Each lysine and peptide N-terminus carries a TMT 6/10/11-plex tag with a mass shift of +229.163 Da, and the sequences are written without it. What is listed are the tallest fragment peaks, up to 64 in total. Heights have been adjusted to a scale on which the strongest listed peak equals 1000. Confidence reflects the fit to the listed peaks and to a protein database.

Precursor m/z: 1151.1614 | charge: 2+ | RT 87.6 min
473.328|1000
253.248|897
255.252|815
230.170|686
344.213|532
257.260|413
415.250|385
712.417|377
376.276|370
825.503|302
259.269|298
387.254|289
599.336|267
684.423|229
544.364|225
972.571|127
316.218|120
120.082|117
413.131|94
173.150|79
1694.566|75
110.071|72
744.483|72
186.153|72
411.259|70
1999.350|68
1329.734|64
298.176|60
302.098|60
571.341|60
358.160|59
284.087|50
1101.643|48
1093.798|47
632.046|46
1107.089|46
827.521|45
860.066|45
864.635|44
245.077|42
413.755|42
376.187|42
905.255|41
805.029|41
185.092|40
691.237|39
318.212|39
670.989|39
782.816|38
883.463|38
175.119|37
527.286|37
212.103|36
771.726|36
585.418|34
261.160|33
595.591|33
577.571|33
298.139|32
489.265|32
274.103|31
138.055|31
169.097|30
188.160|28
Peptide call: NAPSIIFIDEIDSIAPK 99%
Chemical formula: C100[13C]8H175N21[15N]2O31 | Theoretical neutral mass: 2300.3033 Da | Matched intensity: 59% | Bond coverage: 12 of 16 | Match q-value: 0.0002 | Order not shown by the fragments: P3-S4, I8-D9, I11-D12, S13-I14
Peaks accounted for: {"imm(F)": 120.082, "AP internal": 169.097, "PS internal": 185.092, "cleaved tag": 230.170, "DE internal": 245.077, "IF internal": 261.160, "PSI internal": 298.176, "a1": 316.218, "b1": 344.213, "IDE internal": 358.160, "FID internal": 376.187, "y1": 376.276, "a2": 387.254, "PSII internal": 411.259, "b2": 415.250, "y2": 473.328, "y3": 544.364, "a4": 571.341, "b4": 599.336, "a5": 684.423, "b5": 712.417, "y5": 744.483, "b6": 825.503, "b7": 972.571, "y8": 1101.643, "b10": 1329.734}

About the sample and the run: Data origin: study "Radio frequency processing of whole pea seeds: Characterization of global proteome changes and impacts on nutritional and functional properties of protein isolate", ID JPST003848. Sampled organism(s): Lathyrus oleraceus subsp. oleraceus. The peptides come from proteins digested with trypsin. The measurements were made on Q Exactive.